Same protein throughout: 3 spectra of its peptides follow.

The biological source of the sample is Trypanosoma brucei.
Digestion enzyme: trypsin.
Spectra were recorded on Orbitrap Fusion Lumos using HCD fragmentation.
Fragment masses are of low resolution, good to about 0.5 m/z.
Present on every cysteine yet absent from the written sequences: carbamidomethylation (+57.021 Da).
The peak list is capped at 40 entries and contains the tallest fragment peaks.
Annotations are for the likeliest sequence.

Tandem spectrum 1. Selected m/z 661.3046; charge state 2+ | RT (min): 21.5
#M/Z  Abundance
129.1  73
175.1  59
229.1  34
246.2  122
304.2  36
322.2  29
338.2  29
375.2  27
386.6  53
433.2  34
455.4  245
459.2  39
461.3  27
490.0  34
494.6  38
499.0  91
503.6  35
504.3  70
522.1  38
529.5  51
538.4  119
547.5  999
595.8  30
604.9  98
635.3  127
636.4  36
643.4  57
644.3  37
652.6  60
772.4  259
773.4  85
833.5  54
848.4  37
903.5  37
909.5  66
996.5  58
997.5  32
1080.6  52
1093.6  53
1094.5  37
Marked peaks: {"y1": 175.1, "y2": 246.2, "y3": 375.2, "y4": 504.3, "y5": 635.3, "y6": 772.4, "y7": 909.5, "y7++": 455.4, "y8": 996.5, "y8++": 499.0, "y9": 1093.6, "y9++": 547.5, "y10++": 604.9, "y9-H2O++": 538.4, "y10-H2O++": 595.8, "y5 isotope": 636.4, "y6 isotope": 773.4, "y8 isotope": 997.5, "y9 isotope": 1094.5}
Best match: LDPSHHMEEAR, probability 0.99

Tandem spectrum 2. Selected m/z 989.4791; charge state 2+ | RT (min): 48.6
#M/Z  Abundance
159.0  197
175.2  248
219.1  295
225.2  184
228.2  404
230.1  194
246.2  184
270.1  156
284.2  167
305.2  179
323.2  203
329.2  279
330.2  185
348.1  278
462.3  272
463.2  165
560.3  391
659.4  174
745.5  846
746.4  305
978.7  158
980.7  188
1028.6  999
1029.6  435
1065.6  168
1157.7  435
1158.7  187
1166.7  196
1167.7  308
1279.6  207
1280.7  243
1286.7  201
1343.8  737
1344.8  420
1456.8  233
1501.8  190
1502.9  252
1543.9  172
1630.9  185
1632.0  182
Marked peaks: {"y1": 175.2, "y4": 462.3, "y7": 745.5, "y10": 1028.6, "y11": 1157.7, "y12": 1286.7, "y13": 1343.8, "y14": 1456.8, "y15": 1543.9, "y16": 1630.9, "b2": 219.1, "b3": 348.1, "precursor-H2O++": 980.7, "y7 isotope": 746.4, "y10 isotope": 1029.6, "y11 isotope": 1158.7, "y13 isotope": 1344.8, "y16 isotope": 1632.0}
Best match: M(+15.99)AESSLGEEPSVPSVSLSR, probability 0.99

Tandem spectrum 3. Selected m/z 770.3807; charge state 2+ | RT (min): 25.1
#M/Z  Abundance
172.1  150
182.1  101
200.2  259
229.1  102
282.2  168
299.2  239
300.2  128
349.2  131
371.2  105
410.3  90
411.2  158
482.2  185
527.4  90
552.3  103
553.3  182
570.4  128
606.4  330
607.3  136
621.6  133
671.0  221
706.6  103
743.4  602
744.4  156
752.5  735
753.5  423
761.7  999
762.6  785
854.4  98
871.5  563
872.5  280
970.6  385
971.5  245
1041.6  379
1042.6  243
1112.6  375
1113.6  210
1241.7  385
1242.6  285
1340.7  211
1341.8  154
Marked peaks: {"y3": 349.2, "y6": 606.4, "y7": 743.4, "y8": 871.5, "y9": 970.6, "y10": 1041.6, "y11": 1112.6, "y12": 1241.7, "y12++": 621.6, "y13": 1340.7, "y13++": 671.0, "y14++": 706.6, "b2": 200.2, "b3": 299.2, "b6": 570.4, "y8-NH3": 854.4, "b2-H2O": 182.1, "b3-NH3": 282.2, "b4-H2O": 410.3, "b4-NH3": 411.2, "b5-NH3": 482.2, "b6-H2O": 552.3, "b6-NH3": 553.3, "a2": 172.1, "precursor-H2O++": 761.7, "y6 isotope": 607.3, "y7 isotope": 744.4, "y8 isotope": 872.5, "y9 isotope": 971.5, "y10 isotope": 1042.6, "y11 isotope": 1113.6, "y12 isotope": 1242.6, "y13 isotope": 1341.8}
Best match: QAVEAAVQHGAESSR, probability 0.99

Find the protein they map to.
Uncharacterized protein (Tb07.27E10.570, Q57ZG1).